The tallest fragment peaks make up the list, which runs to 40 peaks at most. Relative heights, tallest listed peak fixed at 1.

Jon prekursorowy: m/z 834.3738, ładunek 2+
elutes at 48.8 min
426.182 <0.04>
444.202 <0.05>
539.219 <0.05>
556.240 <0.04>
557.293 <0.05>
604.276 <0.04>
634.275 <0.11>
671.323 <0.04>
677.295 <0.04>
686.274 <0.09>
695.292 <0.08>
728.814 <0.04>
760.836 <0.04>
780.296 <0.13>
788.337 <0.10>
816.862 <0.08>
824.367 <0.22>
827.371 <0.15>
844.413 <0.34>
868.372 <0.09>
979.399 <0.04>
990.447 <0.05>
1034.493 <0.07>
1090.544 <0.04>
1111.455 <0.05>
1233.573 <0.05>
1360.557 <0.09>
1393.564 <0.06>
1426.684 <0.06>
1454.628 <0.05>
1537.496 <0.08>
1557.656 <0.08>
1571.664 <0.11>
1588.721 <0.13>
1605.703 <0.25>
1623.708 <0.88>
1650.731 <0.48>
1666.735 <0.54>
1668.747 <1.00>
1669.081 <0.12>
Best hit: NVTELNEPLSNEER with an aluminium ion in place of three protons (+23.958 Da) (unlocalised)
Certainty: tentative, 40%
Competing matches: another sequence or form (tentative, 60%)
Annotated peaks:
444.202	b4
556.240	y9²⁺
557.293	b5
634.275	y5
671.323	b6
677.295	y11²⁺
844.413	y7
979.399	y8-H2O
1111.455	y9
1454.628	y12

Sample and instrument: Sampled organism(s): Homo sapiens. Sample conditions: material: esophageal biopsy. The protease used was trypsin. The instrument used was timsTOF Pro 2.